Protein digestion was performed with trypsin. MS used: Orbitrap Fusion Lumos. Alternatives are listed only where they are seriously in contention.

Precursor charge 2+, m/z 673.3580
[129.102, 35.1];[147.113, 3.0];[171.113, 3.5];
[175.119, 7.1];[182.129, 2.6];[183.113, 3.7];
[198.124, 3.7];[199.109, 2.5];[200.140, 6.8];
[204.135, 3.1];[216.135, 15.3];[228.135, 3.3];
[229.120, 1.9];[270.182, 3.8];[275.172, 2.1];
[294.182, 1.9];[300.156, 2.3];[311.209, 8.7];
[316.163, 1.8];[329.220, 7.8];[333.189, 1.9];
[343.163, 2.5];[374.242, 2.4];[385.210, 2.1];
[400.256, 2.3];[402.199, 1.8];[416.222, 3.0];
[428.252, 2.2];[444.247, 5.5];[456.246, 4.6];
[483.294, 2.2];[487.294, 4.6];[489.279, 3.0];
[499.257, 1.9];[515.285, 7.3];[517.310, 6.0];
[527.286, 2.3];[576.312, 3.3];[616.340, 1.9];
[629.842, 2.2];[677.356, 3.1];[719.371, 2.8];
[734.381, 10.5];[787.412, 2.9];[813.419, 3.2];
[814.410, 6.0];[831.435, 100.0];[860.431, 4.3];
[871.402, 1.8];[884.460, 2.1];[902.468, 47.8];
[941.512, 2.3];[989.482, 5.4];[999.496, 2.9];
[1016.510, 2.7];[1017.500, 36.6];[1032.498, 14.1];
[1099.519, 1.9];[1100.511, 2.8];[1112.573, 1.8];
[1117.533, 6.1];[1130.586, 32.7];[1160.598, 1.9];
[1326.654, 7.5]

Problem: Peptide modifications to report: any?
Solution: Yes, the following: deamidation on N4.

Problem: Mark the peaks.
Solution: {"175.119": "y1", "333.189": "y3", "489.279": "y5", "576.312": "y6", "677.356": "y7", "734.381": "y8", "831.435": "y9", "416.222": "y9²⁺", "902.468": "y10", "1017.500": "y11", "1130.586": "y12", "629.842": "y13²⁺", "216.135": "b2", "329.220": "b3", "444.247": "b4", "515.285": "b5", "316.163": "y3-NH3", "813.419": "y9-H2O", "814.410": "y9-NH3", "884.460": "y10-H2O", "999.496": "y11-H2O", "1112.573": "y12-H2O", "198.124": "b2-H2O", "199.109": "b2-NH3", "311.209": "b3-H2O", "229.120": "int LN[+0.9840]", "300.156": "int LN[+0.9840]A", "343.163": "int PGTS", "428.252": "int KLN[+0.9840]A"}

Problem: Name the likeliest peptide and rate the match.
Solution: SKLN[+0.9840]APGTSGVTGR [99%]